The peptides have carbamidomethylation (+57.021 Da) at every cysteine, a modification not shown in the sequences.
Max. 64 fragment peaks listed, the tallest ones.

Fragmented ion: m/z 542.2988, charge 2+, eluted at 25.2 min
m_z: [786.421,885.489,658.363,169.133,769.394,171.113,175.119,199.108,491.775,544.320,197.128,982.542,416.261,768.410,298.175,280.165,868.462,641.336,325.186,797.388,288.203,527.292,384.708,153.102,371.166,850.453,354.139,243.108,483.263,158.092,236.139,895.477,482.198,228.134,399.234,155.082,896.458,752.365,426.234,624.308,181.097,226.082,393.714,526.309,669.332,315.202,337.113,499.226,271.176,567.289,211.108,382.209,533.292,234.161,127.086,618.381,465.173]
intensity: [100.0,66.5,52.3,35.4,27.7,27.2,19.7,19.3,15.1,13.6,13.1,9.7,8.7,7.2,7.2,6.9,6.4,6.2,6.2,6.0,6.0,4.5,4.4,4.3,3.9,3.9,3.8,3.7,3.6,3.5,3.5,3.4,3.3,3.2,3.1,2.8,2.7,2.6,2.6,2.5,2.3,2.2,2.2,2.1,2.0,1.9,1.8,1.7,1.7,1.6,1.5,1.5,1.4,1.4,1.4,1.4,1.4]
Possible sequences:
#1 TPVQNQQLR: confident, 99%
Modifications: none
Chemical formula: C45H78N16O15
Monoisotopic mass: 1082.5833 Da
Error: -0.2 ppm
Share of listed intensity explained: 88%
Cleavages seen: 8 of 8
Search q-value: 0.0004
Neutral mass: 1082.583 Da
Labelled peaks: 175.119: y1; 288.203: y2; 416.261: y3; 544.320: y4; 658.363: y5; 786.421: y6; 393.714: y6++; 885.489: y7; 982.542: y8; 491.775: y8++; 199.108: b2; 298.175: b3; 426.234: b4; 158.092: y1-NH3; 271.176: y2-NH3; 399.234: y3-NH3; 526.309: y4-H2O; 527.292: y4-NH3; 641.336: y5-NH3; 769.394: y6-NH3; 868.462: y7-NH3; 483.263: y8-NH3++; 181.097: b2-H2O; 280.165: b3-H2O; 171.113: a2; 533.292: precursor-H2O++; 169.133: internal PV-CO; 197.128: internal PV; 228.134: internal VQ; 243.108: internal QN; 325.186: internal PVQ; 371.166: internal QNQ; 499.226: internal QNQQ; 567.289: internal PVQNQ

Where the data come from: The proteins had been digested by trypsin. Which instrument? Orbitrap Fusion.